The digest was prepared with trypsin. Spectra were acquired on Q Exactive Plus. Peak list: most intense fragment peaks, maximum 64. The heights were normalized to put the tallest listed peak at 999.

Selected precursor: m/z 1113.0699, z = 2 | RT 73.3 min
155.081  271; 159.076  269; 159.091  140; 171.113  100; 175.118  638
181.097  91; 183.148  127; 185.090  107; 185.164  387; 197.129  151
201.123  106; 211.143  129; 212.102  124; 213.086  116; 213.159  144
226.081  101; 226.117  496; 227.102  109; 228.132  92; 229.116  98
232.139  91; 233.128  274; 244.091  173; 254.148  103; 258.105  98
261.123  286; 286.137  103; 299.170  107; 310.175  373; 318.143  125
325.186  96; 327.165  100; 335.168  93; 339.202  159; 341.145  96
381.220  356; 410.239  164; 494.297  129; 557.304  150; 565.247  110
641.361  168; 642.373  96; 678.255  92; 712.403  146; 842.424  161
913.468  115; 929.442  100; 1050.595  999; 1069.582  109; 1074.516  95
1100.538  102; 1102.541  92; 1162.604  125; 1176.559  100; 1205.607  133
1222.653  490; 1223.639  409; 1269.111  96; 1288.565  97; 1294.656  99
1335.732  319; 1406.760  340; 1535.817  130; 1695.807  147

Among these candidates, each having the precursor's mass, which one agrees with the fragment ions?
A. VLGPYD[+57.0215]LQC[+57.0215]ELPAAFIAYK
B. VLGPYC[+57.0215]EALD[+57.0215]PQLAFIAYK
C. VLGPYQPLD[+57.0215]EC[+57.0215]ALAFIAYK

B, sequence VLGPYC[+57.0215]EALD[+57.0215]PQLAFIAYK.

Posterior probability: 90%
What each peak is: 185.164 [a2] | 213.159 [b2] | 310.175 [y2] | 318.143 [internal GPY] | 339.202 [internal PQL] | 381.220 [y3] | 410.239 [internal PQLA] | 494.297 [y4] | 557.304 [internal PQLAF] | 641.361 [y5] | 712.403 [y6] | 1050.595 [y9] | 1205.607 [y10-NH3] | 1222.653 [y10] | 1335.732 [y11] | 1406.760 [y12] | 1535.817 [y13]